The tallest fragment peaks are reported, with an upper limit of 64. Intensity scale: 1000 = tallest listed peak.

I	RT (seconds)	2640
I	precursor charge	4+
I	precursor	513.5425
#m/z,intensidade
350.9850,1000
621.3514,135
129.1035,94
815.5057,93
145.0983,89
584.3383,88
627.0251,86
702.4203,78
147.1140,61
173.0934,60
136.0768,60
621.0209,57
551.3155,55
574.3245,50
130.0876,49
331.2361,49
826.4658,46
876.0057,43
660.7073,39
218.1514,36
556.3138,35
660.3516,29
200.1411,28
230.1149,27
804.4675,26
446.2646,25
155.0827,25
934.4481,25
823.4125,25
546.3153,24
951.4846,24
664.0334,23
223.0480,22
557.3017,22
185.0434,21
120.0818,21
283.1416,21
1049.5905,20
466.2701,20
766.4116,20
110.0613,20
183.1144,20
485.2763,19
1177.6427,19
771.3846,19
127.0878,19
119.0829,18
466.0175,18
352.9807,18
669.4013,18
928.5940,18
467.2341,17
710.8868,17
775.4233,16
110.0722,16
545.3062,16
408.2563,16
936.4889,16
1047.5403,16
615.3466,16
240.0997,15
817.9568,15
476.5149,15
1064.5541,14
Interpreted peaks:
| m/z | ion |
|---|---|
| 147.1140 | y(1) |
| 218.1514 | y(2) |
| 331.2361 | y(3) |
| 446.2646 | y(4) |
| 574.3245 | y(5) |
| 702.4203 | y(6) |
| 815.5057 | y(7) |
| 408.2563 | y(7)^2+ |
| 928.5940 | y(8) |
| 826.4658 | y(13)^2+ |
| 551.3155 | y(13)^3+ |
| 876.0057 | y(14)^2+ |
| 584.3383 | y(14)^3+ |
| 627.0251 | y(15)^3+ |
| 660.7073 | y(16)^3+ |
| 173.0934 | b(2) |
| 129.1035 | y(1)-H2O |
| 130.0876 | y(1)-NH3 |
| 200.1411 | y(2)-H2O |
| 556.3138 | y(5)-H2O |
| 557.3017 | y(5)-NH3 |
| 817.9568 | y(13)-NH3^2+ |
| 155.0827 | b(2)-H2O |
| 283.1416 | b(3)-H2O |
| 145.0983 | a(2) |
| 485.2763 | int(LKQD) |
| 120.0818 | F immonium |
| 136.0768 | Y immonium |
Candidate: ATQVFREQYILKQDLAK (firm)
Mods: none; Chemical formula: C93H151N25O27; Monoisotopic mass: 2050.1211 Da; Mass error: +9.6 ppm; Source protein: Nuclear pore complex protein Nup88 (NUP88, Q99567); Stretches of unproven order: F5-Y9

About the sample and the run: Sample origin: Homo sapiens. The digesting enzyme was trypsin. Fragmentation technique: HCD.